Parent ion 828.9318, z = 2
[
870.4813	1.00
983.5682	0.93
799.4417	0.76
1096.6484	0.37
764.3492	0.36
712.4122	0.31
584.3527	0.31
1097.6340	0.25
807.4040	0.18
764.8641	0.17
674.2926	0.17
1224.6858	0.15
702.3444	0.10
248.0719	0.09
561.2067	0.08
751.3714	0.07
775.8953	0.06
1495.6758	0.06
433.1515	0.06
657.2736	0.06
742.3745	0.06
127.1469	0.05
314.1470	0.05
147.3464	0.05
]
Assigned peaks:
- y6, 584.3527
- y8 +GA, 712.4122
- y9 +S, 799.4417
- y10 +A, 870.4813
- y11 +L, 983.5682
- y12 +L, 1096.6484
- b2 +SC(cam), 248.0719
- b4 +GQ, 433.1515
- b5 +Q, 561.2067
- b6 +L, 674.2926
- b6-NH3, 657.2736
- int(GQQ), 314.1470
Rank 1: SC(cam)GQQLLASGAPLAGAR (prob. 99%)
Modified residues: carbamidomethylation on C2
Formula: C68H117N23O23S
Calculated monoisotopic mass: 1655.8413 Da
Precursor mass error: +4.6 ppm
Cleavages seen: 8 of 16
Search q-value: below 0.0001
Protein's organism: Brucella abortus
Residues whose order the peaks leave open: S1-C2, G3-Q4, G10-A11, P12-R17

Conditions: The material is from Brucella abortus. Enzyme used for proteolysis: trypsin. The data come from Q Exactive.